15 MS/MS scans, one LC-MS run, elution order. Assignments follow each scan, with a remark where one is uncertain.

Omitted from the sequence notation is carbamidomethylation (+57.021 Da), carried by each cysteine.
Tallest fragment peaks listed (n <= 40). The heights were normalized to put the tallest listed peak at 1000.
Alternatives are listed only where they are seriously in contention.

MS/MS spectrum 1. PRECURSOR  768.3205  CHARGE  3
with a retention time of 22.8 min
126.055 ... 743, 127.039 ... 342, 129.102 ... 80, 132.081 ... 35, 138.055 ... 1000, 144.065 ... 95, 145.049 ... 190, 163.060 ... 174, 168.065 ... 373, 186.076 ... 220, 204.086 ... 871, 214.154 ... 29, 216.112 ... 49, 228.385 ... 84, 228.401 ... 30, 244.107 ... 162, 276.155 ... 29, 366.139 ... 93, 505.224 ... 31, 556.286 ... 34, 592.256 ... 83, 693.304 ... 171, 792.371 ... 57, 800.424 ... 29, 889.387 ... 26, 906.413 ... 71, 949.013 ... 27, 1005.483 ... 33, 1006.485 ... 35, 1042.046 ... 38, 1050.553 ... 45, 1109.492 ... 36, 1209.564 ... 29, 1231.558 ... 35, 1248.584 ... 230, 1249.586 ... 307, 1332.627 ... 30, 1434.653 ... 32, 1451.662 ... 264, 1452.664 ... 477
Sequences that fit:
1. GWVN(+1054.37)VTSNDEK (confidence 90%)
PTMs: an N-glycan of composition HexNAc2Hex4 on N4 | Neutral mass: 2301.940 Da
Annotation:
y1-H2O: 129.102
HexNAc fragment oxonium: 138.055
HexNAc fragment oxonium: 144.065
HexNAc-2H2O oxonium: 168.065
HexNAc-H2O oxonium: 186.076
HexNAc oxonium: 204.086
a2: 216.112
b2: 244.107
y2: 276.155
HexHexNAc oxonium: 366.139
y4: 505.224
b5: 556.286
y5: 592.256
y6: 693.304
y7: 792.371
y8-NH3: 889.387
y8: 906.413
y9: 1005.483
y9 iso1: 1006.485
Y0: 1248.584
Y0 iso1: 1249.586
Y1: 1451.662

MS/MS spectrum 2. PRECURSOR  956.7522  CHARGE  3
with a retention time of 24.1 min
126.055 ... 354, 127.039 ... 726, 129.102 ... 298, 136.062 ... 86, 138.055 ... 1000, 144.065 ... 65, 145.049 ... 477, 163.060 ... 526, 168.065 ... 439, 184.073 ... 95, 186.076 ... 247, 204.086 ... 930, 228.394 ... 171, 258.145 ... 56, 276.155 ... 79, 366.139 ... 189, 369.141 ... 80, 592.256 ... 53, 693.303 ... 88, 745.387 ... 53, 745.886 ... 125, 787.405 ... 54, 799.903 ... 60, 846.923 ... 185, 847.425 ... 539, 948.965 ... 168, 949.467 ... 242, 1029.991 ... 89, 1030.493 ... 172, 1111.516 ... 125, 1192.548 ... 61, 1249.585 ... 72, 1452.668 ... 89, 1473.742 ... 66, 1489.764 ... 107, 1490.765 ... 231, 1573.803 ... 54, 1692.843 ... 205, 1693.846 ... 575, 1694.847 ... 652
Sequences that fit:
1. IKGWVN(+1378.48)VTSNDEK (confidence 90%)
PTMs: an N-glycan of composition HexNAc2Hex6 on N6 | Neutral mass: 2867.235 Da
Annotation:
y1-H2O: 129.102
HexNAc fragment oxonium: 138.055
HexNAc fragment oxonium: 144.065
HexNAc-2H2O oxonium: 168.065
HexNAc-H2O oxonium: 186.076
HexNAc oxonium: 204.086
y2-H2O: 258.145
y2: 276.155
HexHexNAc oxonium: 366.139
y5: 592.256
y6: 693.303
Y0++: 745.387
Y1++: 846.923
Y0: 1489.764
Y1: 1692.843

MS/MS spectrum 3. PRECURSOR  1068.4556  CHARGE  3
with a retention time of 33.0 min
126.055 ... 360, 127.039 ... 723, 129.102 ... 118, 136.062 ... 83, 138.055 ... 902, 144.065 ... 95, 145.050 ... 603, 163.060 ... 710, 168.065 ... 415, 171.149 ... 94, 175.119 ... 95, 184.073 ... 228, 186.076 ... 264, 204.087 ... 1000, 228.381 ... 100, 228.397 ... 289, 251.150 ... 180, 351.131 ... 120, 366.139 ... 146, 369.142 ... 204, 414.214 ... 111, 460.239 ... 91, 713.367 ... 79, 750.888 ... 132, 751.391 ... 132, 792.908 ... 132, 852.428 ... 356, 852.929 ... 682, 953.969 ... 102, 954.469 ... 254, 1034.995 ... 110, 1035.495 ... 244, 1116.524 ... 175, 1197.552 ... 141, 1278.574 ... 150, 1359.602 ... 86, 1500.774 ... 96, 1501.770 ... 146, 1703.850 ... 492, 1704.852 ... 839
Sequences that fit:
1. LHYLN(+1702.58)FSHNSIR (confidence 90%)
PTMs: an N-glycan of composition HexNAc2Hex8 on N5 | Neutral mass: 3202.345 Da
Annotation:
HexNAc fragment oxonium: 138.055
HexNAc fragment oxonium: 144.065
HexNAc-2H2O oxonium: 168.065
y1: 175.119
HexNAc-H2O oxonium: 186.076
HexNAc oxonium: 204.087
b2: 251.150
HexHexNAc oxonium: 366.139
b3: 414.214
y6: 713.367
Y0++: 750.888
Y0++ iso1: 751.391
Y1++: 852.428
Y1++ iso1: 852.929
Y2++: 953.969
Y3++: 1034.995
Y3++ iso1: 1035.495
Y0: 1500.774
Y0 iso1: 1501.770
Y1: 1703.850
Y1 iso1: 1704.852

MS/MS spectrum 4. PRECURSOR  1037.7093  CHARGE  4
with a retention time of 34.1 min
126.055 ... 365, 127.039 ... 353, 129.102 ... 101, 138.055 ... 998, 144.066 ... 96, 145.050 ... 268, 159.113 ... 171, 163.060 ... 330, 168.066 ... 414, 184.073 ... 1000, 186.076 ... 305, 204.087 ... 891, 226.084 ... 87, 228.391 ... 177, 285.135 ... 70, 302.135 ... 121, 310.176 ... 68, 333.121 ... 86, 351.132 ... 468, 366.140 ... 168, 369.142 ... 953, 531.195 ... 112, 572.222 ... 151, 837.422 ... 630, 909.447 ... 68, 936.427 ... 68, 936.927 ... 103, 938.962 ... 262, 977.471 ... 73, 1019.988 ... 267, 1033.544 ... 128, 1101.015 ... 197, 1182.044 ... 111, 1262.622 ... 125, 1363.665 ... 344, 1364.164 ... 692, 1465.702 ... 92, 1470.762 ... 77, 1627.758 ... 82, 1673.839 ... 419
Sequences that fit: unidentified
Neutral mass: 4146.808 Da

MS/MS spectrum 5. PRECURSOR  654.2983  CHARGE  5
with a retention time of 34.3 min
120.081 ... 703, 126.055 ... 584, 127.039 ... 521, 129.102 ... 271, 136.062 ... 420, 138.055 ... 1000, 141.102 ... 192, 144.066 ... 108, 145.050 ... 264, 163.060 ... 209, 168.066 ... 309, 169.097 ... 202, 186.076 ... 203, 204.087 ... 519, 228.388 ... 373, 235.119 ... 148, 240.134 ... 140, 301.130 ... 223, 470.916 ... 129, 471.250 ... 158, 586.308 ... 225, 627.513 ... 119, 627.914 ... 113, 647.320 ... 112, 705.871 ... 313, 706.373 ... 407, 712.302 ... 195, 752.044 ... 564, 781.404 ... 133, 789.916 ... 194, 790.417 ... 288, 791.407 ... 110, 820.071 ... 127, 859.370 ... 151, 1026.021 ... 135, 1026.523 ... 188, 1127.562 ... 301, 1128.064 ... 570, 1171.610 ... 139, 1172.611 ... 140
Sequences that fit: not identified
Neutral mass: 3266.455 Da

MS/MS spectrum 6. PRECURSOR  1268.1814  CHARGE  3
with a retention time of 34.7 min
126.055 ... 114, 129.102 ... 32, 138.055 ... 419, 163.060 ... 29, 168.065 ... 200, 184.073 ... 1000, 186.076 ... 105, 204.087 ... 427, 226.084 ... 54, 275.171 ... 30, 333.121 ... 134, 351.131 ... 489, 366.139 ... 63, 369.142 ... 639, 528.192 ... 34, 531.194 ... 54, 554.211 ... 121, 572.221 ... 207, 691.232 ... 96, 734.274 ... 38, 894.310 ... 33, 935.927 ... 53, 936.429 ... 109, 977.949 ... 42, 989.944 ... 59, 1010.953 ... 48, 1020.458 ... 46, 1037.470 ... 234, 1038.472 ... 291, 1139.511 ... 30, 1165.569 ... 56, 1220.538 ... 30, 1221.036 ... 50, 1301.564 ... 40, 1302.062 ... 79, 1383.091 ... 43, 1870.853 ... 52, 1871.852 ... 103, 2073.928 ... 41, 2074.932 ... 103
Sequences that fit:
1. NMTEMVKPCFSAAEQK, glycosylated (about 1931 Da of glycan, composition uncertain), taking the precursor as the M+1 isotope peak (confidence 90%)
Neutral mass: 3801.522 Da
Annotation:
y1-H2O: 129.102
HexNAc fragment oxonium: 138.055
HexNAc-2H2O oxonium: 168.065
HexNAc-H2O oxonium: 186.076
HexNAc oxonium: 204.087
y2: 275.171
HexHexNAc oxonium: 366.139
Hex2HexNAc oxonium: 528.192
Y0++: 935.927
Y0++ iso1: 936.429
y9-NH3: 1020.458
y9: 1037.470
y9 iso1: 1038.472
y10: 1165.569
b10-H2O: 1220.538
Y0: 1870.853
Y0 iso1: 1871.852
Y1: 2073.928

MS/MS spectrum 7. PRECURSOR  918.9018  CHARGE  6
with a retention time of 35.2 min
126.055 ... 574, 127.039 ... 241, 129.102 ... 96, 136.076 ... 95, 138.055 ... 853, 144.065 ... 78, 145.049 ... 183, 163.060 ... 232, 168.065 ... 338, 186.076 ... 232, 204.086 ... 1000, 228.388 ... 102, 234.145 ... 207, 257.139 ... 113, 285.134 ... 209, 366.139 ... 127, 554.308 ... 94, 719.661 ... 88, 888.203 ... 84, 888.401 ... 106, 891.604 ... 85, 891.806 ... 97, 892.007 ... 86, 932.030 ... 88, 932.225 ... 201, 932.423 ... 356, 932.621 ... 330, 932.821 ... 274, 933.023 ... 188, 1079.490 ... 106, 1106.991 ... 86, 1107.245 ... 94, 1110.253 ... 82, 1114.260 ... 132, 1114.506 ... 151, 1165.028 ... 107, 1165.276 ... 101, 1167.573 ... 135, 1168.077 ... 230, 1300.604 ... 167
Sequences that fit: unassigned
Neutral mass: 5507.367 Da

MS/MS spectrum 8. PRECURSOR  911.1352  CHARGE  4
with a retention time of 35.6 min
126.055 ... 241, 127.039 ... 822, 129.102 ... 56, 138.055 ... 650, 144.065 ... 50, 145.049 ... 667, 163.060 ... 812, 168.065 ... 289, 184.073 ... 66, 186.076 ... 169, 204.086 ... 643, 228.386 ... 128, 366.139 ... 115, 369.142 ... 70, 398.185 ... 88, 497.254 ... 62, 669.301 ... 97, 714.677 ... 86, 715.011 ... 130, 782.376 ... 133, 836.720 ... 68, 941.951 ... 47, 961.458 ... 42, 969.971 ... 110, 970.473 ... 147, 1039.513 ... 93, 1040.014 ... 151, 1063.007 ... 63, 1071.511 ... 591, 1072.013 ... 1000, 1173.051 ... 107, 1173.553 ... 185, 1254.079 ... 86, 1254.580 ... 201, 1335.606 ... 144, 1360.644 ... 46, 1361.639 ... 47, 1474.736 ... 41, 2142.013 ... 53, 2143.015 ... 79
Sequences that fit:
1. M(+15.99)IHVGDLPFHN(+1702.58)GTEVEK (confidence 90%)
PTMs: oxidation on M1 and an N-glycan of composition HexNAc2Hex8 on N11 | Neutral mass: 3640.512 Da
Annotation:
y1-H2O: 129.102
HexNAc fragment oxonium: 138.055
HexNAc fragment oxonium: 144.065
HexNAc-2H2O oxonium: 168.065
HexNAc-H2O oxonium: 186.076
HexNAc oxonium: 204.086
HexHexNAc oxonium: 366.139
b3: 398.185
b4: 497.254
b6: 669.301
Y1+++: 714.677
Y1+++ iso1: 715.011
b7: 782.376
Y0++: 969.971
Y0++ iso1: 970.473
Y1++: 1071.511
Y1++ iso1: 1072.013
Y2++: 1173.051
Y2++ iso1: 1173.553
Y3++: 1254.079
Y3++ iso1: 1254.580
Y1: 2142.013
Y1 iso1: 2143.015

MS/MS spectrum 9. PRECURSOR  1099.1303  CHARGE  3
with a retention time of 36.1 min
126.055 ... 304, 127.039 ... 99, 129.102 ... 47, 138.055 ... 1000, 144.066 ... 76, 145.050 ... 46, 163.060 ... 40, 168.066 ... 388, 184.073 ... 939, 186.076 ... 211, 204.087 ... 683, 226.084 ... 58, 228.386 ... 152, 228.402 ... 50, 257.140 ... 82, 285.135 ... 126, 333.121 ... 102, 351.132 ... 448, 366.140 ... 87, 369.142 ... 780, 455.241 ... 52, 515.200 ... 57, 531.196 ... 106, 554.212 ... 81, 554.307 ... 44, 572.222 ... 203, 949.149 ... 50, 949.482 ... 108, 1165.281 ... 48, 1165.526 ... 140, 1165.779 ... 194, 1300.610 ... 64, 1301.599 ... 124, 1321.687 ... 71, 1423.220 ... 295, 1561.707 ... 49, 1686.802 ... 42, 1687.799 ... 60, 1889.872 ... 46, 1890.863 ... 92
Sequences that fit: no peptide assigned
Neutral mass: 3294.369 Da

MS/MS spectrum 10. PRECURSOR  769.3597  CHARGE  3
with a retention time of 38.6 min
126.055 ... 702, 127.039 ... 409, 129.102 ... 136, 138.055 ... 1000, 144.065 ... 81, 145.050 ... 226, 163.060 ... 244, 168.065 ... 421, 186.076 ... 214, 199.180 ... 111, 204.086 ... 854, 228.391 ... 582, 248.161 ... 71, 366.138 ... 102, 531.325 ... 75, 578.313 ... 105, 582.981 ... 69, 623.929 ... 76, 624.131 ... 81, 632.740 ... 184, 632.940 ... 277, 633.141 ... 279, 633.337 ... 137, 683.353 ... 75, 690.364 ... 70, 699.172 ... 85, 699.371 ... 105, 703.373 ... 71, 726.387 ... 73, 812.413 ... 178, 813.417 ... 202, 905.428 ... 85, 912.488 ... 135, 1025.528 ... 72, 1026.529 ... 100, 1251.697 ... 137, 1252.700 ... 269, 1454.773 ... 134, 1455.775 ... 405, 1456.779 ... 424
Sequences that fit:
1. LLN(+1054.37)VSSNYLTK (confidence 90%)
PTMs: an N-glycan of composition HexNAc2Hex4 on N3 | Neutral mass: 2305.057 Da
Annotation:
y1-H2O: 129.102
HexNAc fragment oxonium: 138.055
HexNAc fragment oxonium: 144.065
HexNAc-2H2O oxonium: 168.065
HexNAc-H2O oxonium: 186.076
a2: 199.180
HexNAc oxonium: 204.086
y2: 248.161
HexHexNAc oxonium: 366.138
y7: 812.413
y9: 1025.528
Y0: 1251.697
Y1: 1454.773

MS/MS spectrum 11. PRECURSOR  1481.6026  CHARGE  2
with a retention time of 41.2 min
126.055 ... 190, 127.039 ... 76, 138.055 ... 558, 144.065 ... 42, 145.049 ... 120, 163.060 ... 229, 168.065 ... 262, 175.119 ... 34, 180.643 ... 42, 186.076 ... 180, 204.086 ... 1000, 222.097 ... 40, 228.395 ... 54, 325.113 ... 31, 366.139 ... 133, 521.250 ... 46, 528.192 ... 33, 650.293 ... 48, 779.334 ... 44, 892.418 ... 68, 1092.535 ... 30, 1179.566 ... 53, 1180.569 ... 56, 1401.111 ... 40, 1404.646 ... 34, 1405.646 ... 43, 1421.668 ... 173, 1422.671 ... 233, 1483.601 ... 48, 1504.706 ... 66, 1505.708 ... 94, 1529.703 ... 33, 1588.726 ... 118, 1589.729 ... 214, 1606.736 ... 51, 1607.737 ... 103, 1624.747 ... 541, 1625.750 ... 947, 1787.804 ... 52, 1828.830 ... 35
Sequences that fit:
1. N(+1540.53)QSSILEEAMGSR (confidence 90%)
PTMs: an N-glycan of composition HexNAc2Hex7 on N1 | Neutral mass: 2961.191 Da
Annotation:
HexNAc fragment oxonium: 138.055
HexNAc fragment oxonium: 144.065
HexNAc-2H2O oxonium: 168.065
y1: 175.119
HexNAc-H2O oxonium: 186.076
HexNAc oxonium: 204.086
HexHexNAc oxonium: 366.139
y5: 521.250
Hex2HexNAc oxonium: 528.192
y6: 650.293
y7: 779.334
y8: 892.418
y10: 1092.535
y11: 1179.566
y11 iso1: 1180.569
Y0: 1421.668
Y0 iso1: 1422.671
Y1: 1624.747
Y1 iso1: 1625.750

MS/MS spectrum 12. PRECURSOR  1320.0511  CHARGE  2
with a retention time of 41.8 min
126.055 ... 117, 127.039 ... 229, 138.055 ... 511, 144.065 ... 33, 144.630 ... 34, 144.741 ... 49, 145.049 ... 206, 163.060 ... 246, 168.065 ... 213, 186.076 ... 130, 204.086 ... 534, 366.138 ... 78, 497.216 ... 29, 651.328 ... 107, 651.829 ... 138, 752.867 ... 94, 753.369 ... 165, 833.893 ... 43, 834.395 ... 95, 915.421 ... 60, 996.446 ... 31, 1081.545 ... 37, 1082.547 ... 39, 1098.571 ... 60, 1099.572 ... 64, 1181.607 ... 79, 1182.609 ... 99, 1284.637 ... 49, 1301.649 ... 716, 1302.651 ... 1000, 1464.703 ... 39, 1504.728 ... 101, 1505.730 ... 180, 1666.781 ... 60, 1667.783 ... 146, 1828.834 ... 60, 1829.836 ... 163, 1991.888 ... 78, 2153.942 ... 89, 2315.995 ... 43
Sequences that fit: none found
Neutral mass: 2638.088 Da

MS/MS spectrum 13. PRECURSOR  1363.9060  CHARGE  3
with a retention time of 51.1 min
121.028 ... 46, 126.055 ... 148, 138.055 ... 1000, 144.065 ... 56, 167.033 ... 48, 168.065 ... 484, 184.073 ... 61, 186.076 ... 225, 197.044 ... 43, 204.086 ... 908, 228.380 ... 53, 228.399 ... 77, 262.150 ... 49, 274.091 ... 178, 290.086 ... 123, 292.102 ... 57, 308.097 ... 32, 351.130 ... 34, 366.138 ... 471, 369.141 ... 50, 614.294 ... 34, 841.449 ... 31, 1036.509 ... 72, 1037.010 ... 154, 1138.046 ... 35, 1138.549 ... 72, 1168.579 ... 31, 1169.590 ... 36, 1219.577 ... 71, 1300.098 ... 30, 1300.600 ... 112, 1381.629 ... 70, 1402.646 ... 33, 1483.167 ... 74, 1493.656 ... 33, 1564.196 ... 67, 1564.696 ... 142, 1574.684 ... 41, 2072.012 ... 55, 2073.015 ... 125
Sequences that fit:
1. KLCPDCPLLAPLN(+2220.77)DSR (confidence 90%)
PTMs: an N-glycan of composition HexNAc4Hex5NeuAc1NeuGc1 on N13 | Neutral mass: 4088.696 Da
Annotation:
HexNAc fragment oxonium: 138.055
HexNAc fragment oxonium: 144.065
HexNAc-2H2O oxonium: 168.065
HexNAc-H2O oxonium: 186.076
HexNAc oxonium: 204.086
y2: 262.150
NeuAc-H2O oxonium: 274.091
NeuGc-H2O oxonium: 290.086
NeuAc oxonium: 292.102
NeuGc oxonium: 308.097
HexHexNAc oxonium: 366.138
b5: 614.294
Y1++: 1036.509
Y1++ iso1: 1037.010
Y2++: 1138.046
Y2++ iso1: 1138.549
b10: 1168.579
b10 iso1: 1169.590
Y4++: 1300.098
Y1: 2072.012
Y1 iso1: 2073.015

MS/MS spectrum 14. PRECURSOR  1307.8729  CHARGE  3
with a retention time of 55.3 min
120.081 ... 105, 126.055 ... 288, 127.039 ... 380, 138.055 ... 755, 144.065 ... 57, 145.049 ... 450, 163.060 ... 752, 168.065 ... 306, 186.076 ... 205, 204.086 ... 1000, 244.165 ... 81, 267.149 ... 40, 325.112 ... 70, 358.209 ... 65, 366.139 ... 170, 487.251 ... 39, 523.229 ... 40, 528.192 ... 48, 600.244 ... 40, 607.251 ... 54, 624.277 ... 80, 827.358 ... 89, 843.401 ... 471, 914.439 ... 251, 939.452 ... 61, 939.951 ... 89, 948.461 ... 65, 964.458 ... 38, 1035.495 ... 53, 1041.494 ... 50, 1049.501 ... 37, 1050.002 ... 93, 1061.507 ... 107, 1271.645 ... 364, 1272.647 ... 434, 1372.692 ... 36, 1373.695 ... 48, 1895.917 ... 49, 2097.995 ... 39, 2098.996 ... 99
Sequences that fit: not identified
Neutral mass: 3920.597 Da

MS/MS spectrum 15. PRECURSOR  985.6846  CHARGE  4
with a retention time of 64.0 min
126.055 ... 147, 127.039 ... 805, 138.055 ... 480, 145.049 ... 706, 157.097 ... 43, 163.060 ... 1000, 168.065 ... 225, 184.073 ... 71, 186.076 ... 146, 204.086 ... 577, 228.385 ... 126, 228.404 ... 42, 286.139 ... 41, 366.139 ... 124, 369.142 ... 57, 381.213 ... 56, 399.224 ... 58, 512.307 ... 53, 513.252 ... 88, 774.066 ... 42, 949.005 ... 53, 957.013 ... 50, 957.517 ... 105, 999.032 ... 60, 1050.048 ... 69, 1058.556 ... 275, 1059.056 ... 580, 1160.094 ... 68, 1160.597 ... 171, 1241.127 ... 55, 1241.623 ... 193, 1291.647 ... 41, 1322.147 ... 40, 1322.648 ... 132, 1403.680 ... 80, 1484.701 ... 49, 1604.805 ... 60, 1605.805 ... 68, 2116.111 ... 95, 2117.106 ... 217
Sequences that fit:
1. SPTLLSNLTFLNVSHNR with an N-glycan of composition HexNAc2Hex10 (+2026.687 Da); the site is not settled (confidence 90%)
Neutral mass: 3938.709 Da
Annotation:
HexNAc fragment oxonium: 138.055
a2: 157.097
HexNAc-2H2O oxonium: 168.065
HexNAc-H2O oxonium: 186.076
HexNAc oxonium: 204.086
b3: 286.139
HexHexNAc oxonium: 366.139
b4-H2O: 381.213
b4: 399.224
b5: 512.307
y4: 513.252
Y0++: 957.013
Y0++ iso1: 957.517
Y1++: 1058.556
Y1++ iso1: 1059.056
Y2++: 1160.094
Y2++ iso1: 1160.597
Y3++: 1241.127
Y4++: 1322.147
Y1: 2116.111
Y1 iso1: 2117.106

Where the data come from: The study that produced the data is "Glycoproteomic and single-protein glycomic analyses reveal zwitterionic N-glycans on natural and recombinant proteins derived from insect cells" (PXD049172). The study covers Spodoptera frugiperda and Trichoplusia ni. Qualitative glycoproteomic survey of the native N-glycoproteome of insect cell lines used for recombinant protein production, looking for non-human glycan features such as phosphorylcholine and glucuronic acid. Whole-cell tryptic digests were enriched for glycopeptides by ion-pairing HILIC, and individual fractions were analysed by LC-MS/MS. These runs are fractions of a single pooled Sf9 sample. Sample conditions: strain: Sf9; material: whole cell lysate; medium: IPL-41 medium without additives; time: 4 days; extract: tryptic glycopeptides, IP-HILIC enriched; fraction: IP-HILIC fraction 35. The enzyme used for digestion was trypsin. Run on Orbitrap Exploris 480.